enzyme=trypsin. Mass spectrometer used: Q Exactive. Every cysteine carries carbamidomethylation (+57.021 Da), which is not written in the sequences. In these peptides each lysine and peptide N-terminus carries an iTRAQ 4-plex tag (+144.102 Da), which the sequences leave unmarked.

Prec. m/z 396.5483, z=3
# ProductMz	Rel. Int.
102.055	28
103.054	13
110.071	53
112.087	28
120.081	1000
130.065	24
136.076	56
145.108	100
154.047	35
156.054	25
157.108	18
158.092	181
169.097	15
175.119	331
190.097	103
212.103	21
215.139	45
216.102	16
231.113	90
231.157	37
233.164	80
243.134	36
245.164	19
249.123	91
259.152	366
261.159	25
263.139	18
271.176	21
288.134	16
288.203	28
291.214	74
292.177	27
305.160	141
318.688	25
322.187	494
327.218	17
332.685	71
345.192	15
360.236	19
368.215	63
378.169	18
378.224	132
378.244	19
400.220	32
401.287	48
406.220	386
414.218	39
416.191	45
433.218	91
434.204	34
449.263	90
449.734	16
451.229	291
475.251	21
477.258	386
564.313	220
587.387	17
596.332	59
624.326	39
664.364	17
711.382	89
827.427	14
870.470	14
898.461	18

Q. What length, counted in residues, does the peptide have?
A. 8 residues in total.

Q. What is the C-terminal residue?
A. Arginine, symbol R.

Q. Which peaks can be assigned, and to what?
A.
120.081: imm F
322.187: y2
406.220: b2
477.258: b3
259.152: b1
175.119: y1
451.229: y3
564.313: y4
158.092: y1-NH3
305.160: y2-NH3
378.224: a2
145.108: intact tag
433.218: y3-H2O
449.263: a3
711.382: y5
233.164: int FL-CO
596.332: a4
215.139: int LE-CO
624.326: b4
231.157: a1
243.134: int LE
434.204: y3-NH3
102.055: imm E
112.087: imm R-NH3
261.159: int FL
157.108: y1-H2O

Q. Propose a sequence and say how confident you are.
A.
1. NFAFLEFR - 99%

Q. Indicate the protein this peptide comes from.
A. Splicing factor U2AF 65 kDa subunit (U2af2, P26369), residues 196 to 203.

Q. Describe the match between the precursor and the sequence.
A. Error in ppm: -2.2 (calculated m/z 396.5492).

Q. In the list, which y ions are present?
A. y1, y2, y3, y4 and y5.